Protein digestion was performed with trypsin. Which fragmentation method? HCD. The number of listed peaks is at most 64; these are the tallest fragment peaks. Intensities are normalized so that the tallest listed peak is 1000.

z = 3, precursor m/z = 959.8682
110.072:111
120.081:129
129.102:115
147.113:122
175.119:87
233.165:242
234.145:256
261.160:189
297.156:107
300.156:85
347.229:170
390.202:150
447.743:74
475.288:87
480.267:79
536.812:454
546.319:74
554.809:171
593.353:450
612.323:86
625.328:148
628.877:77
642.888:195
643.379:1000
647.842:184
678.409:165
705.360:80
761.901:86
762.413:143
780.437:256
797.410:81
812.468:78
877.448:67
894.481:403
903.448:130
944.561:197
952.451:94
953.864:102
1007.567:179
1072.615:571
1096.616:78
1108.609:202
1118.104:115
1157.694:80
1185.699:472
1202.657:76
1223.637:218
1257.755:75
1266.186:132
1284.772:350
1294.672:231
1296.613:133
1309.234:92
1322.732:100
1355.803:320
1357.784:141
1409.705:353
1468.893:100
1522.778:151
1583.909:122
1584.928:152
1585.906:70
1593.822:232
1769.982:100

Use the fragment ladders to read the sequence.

From precursor m/z 959.8682 and charge 3+, the neutral mass comes to 2876.583 Da.

y ions in order from the C-terminus, measured from water plus a proton (19.018):
y1 147.113: +128.095 = K
y2 234.145: +87.032 = S
y3 347.229: +113.084 = L/I
y4 475.288: +128.059 = Q
y5 546.319: +71.031 = A
y6 643.379: +97.060 = P
y7 780.437: +137.058 = H
y8 894.481: +114.044 = N
y9 1007.567: +113.086 = L/I
y10 1108.609: +101.042 = T
y11 1223.637: +115.028 = D
y12 1294.672: +71.035 = A
y13 1409.705: +115.033 = D
y14 1522.778: +113.073 = L/I
y15 1593.822: +71.044 = A
Gap between the last y ion and the whole peptide (MH+): 1283.77 = an unresolved gap

The b series is read from the N-terminus and starts from a proton (1.007):
b2 261.160: +260.153 = tentatively F + L/I, order unknown
b3 390.202: +129.042 = E
b? 944.561: +554.359 = an unresolved gap
b? 1072.615: +128.054 = Q
b? 1185.699: +113.084 = L/I
b? 1284.772: +99.073 = V
b? 1355.803: +71.031 = A
b? 1468.893: +113.090 = L/I
b? 1583.909: +115.016 = D
b? 1769.982: +186.073 = tentatively W, or A + D, or E + G, order unknown

Combined: [260.153]E[554.359]QLVALDADTLNHPAQLSK. These steps give only the mass of each gap. Leu and Ile weigh the same, so both are written L.

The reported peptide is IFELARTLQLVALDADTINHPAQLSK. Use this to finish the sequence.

260.153: IF, 260.152 by calculation
554.359: LARTL, 554.354 by calculation
The whole peptide comes to 2876.576 Da, against 2876.583 measured.

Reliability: high
Fragment annotation: 147.11 = y1, 234.15 = y2, 347.23 = y3, 475.29 = y4, 546.32 = y5, 643.38 = y6, 780.44 = y7, 894.48 = y8, 447.74 = y8²⁺, 1007.57 = y9, 1108.61 = y10, 554.81 = y10²⁺, 1223.64 = y11, 612.32 = y11²⁺, 1294.67 = y12, 647.84 = y12²⁺, 1409.71 = y13, 705.36 = y13²⁺, 1522.78 = y14, 761.90 = y14²⁺, 1593.82 = y15, 797.41 = y15²⁺, 1309.23 = y24²⁺, 261.16 = b2, 390.20 = b3, 944.56 = b8, 1072.62 = b9, 536.81 = b9²⁺, 1185.70 = b10, 593.35 = b10²⁺, 1284.77 = b11, 642.89 = b11²⁺, 1355.80 = b12, 678.41 = b12²⁺, 1468.89 = b13, 1583.91 = b14, 1769.98 = b16, 1118.10 = b20²⁺, 1266.19 = b23²⁺, 1322.73 = b24²⁺, 129.10 = y1-H2O, 877.45 = y8-NH3, 233.17 = a2, 953.86 = precursor-H2O³⁺, 297.16 = internal-PAQ, 300.16 = internal-ALD, 110.07 = imm H, 120.08 = imm F